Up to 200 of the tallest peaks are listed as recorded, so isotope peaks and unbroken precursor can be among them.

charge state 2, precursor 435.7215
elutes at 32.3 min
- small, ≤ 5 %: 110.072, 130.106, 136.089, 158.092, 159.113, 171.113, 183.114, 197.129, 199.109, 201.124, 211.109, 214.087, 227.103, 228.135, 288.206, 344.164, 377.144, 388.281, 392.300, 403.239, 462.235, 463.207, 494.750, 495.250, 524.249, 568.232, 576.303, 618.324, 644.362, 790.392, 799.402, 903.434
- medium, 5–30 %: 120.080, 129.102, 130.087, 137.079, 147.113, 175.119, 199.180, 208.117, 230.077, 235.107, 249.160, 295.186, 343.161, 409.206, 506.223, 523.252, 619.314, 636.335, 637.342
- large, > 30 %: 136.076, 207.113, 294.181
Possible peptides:
  AYINDFK - 0.99
Modified residues: none | Elemental formula: C41H59N9O12 | Calculated mass: 869.4283 Da | Cleavages seen: 6 of 6 | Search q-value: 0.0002 | Species: Homo sapiens | Cleavage: one end was not made by the enzyme | Order taken from the database: none
Fragment matches: y(1) at 147.113 | y(2) at 294.181 | y(3) at 409.206 | y(4) at 523.252 | y(5) at 636.335 | y(6) at 799.402 | b(2) at 235.107 | b(4) at 462.235 | y(1)-18 at 129.102 | y(1)-17 at 130.087 | y(4)-17 at 506.223 | y(5)-18 at 618.324 | y(5)-17 at 619.314 | a(2) at 207.113 | int(IN) at 228.135 | int(ND) at 230.077 | int(IND) at 343.161 | int(NDF) at 377.144 | Imm-F at 120.080 | Imm-Y at 136.076 | y(1)-18 isotope at 130.106 | Imm-Y isotope at 137.079 | a(2) isotope at 208.117 | y(2) isotope at 295.186 | int(IND) isotope at 344.164 | y(5) isotope at 637.342

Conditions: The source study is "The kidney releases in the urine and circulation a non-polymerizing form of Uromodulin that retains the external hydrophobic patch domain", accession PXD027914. Sample source (organism): Homo sapiens. Protein digestion was performed with trypsin. Ions fragmented via HCD.